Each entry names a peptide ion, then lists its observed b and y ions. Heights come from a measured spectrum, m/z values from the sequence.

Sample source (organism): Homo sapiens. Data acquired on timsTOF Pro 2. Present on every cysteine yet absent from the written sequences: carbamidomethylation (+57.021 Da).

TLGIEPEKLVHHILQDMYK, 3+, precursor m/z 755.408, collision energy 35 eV
215.1390	34	b2
272.1605	32	b3
514.2872	16	b5
524.2682	31	y8++
698.8739	15	y11++
868.4775	53	b8
875.9691	100	y14++
910.4703	14	y7
940.4904	15	y15++
1025.5431	77	y17++
1283.6565	16	y10

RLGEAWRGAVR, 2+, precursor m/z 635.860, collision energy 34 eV
327.2139	54	b3
402.2459	100	y4
456.2565	69	b4
527.2936	79	b5
558.3470	31	y5
713.3729	51	b6
744.4264	30	y6
815.4635	33	y7
1096.6011	12	b10

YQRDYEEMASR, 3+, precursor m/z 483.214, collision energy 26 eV
262.1510	41	y2
292.1292	16	b2
333.1881	42	y3
363.6639	27	b5++
448.2303	15	b3
464.2286	66	y4
563.2573	100	b4
578.7562	49	y9++
593.2712	76	y5
642.7855	63	y10++
722.3138	28	y6
726.3206	25	b5
855.3632	34	b6
885.3771	15	y7
984.4058	44	b7
1000.4041	23	y8

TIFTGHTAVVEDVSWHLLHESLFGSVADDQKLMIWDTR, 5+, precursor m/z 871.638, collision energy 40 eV
215.1390	33	b2
276.1666	43	y2
362.2074	73	b3
411.2024	46	y6++
415.2138	50	b8++
463.2551	40	b4
464.7480	92	b9++
514.2822	87	b10++
520.2766	24	b5
531.7919	26	y8++
577.2729	100	y4
578.8035	58	b11++
595.8212	73	y9++
636.3170	27	b12++
653.3347	66	y10++
685.8512	57	b13++
690.3569	22	y5
710.8481	25	y11++
746.3666	24	y12++
758.3832	85	b7
821.3975	54	y6
822.4069	46	b15++
829.4203	62	b8
839.4169	12	y14++
867.9276	26	y15++
928.4887	49	b9
934.4815	48	y7
941.4618	67	y16++
947.4783	13	b17++
998.0038	46	y17++
1004.0204	62	b18++
1027.5571	25	b10
1041.5199	63	y18++
1062.5764	12	y8
1072.5498	27	b19++
1106.0411	32	y19++
1137.0712	29	b20++
1174.5706	62	y20++
1180.5872	12	b21++
1231.1127	27	y21++
1237.1292	54	b22++
1271.6266	49	b12
1287.6547	11	y22++
1305.6620	11	y10
1310.6633	26	b23++
1356.1841	11	y23++
1370.6951	23	b13
1420.6890	39	y11
1457.7271	47	b14
1467.7429	26	b27++
1491.7261	13	y12
1492.7399	11	y25++
1590.7944	29	y13
1664.3088	41	y28++
1677.8265	39	y14

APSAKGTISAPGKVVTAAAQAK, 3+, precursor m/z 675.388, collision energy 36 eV
256.1292	59	b3
327.1663	60	b4
346.2085	78	y3
417.2456	100	y4
455.2613	53	b5
488.2827	55	y5
493.8033	87	y10++
512.2827	71	b6
559.3198	31	y6
570.8404	58	y12++
606.3589	92	y13++
613.3304	86	b7
633.3643	63	b14++
649.8750	42	y14++
660.3675	15	y7
682.8984	28	b15++
726.4145	35	b8
759.4359	28	y8
785.4516	71	y17++
813.4465	38	b9
858.5043	68	y9
884.4836	28	b10
1043.6207	14	y11
1140.6736	44	y12
1298.7427	13	y14

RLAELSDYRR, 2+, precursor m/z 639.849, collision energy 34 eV
470.2722	100	b4
494.2834	86	y3
583.3562	48	b5
670.3882	19	b6
785.4152	42	b7
948.4785	64	b8
1104.5796	16	b9
1122.5902	69	y9

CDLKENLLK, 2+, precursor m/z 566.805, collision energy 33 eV
260.1969	38	y2
276.0649	100	b2
389.1489	97	b3
487.3239	45	y4
517.2439	82	b4
616.3665	47	y5
744.4614	72	y6
760.3294	42	b6
857.5455	18	y7
873.4135	17	b7
986.4976	20	b8

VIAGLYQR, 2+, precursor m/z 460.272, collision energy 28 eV
303.1775	25	y2
466.2408	23	y3
579.3250	24	y4
636.3464	64	y5
707.3835	100	y6

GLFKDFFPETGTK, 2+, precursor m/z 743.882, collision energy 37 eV
305.1819	79	y3
318.1812	70	b3
406.2296	96	y4
446.2762	63	b4
535.2722	74	y5
561.3031	63	b5
632.3250	100	y6
708.3715	23	b6
779.3934	40	y7
855.4399	44	b7
926.4618	42	y8
1041.4888	70	y9
1169.5837	61	y10
1239.6045	18	b11
1316.6521	44	y11

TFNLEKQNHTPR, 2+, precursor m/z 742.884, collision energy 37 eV
249.1234	24	b2
272.1717	23	y2
363.1663	100	b3
373.2194	47	y3
476.2504	23	b4
510.2783	61	y4
624.3212	11	y5
733.3879	25	b6
752.3798	51	y6
861.4465	11	b7
880.4748	40	y7
975.4894	23	b8
1009.5174	47	y8
1112.5483	39	b9
1122.6014	40	y9
1213.5961	31	b10
1236.6444	11	y10

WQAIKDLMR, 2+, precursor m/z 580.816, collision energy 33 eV
315.1452	46	b2
386.1823	10	b3
419.2435	51	y3
534.2704	23	y4
662.3654	40	y5
775.4495	45	y6
846.4866	100	y7
974.5452	52	y8

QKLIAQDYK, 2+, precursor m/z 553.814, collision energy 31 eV
257.1608	49	b2
310.1761	68	y2
370.2449	95	b3
425.2031	86	y3
553.2617	76	y4
554.3661	22	b5
624.2988	48	y5
737.3828	57	y6
850.4669	100	y7
978.5619	38	y8

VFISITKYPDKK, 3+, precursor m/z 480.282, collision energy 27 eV
275.2078	40	y2
440.2504	41	y7++
487.2875	100	y4
496.7924	42	y8++
540.3084	82	y9++
596.8505	84	y10++
650.3508	50	y5
670.3846	40	y11++
778.4457	47	y6
879.4935	35	y7
992.5775	9	y8
1079.6095	23	y9

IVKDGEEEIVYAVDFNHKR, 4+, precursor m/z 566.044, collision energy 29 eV
220.6400	47	y3++
351.1957	12	y5++
408.7092	38	y6++
440.2728	10	y3
450.7191	28	b8++
458.2434	100	y7++
493.7620	30	y8++
507.2611	34	b9++
554.3157	20	y4
575.2936	51	y9++
624.8278	48	y10++
642.3457	11	b6
681.3699	25	y11++
701.3842	37	y5
771.3883	11	b7
816.4111	27	y6
900.4309	43	b8
915.4796	23	y7
960.9579	11	y16++
986.5167	16	y8
1013.5150	11	b9
1074.5397	16	y18++
1149.5800	18	y9
1275.6467	13	b11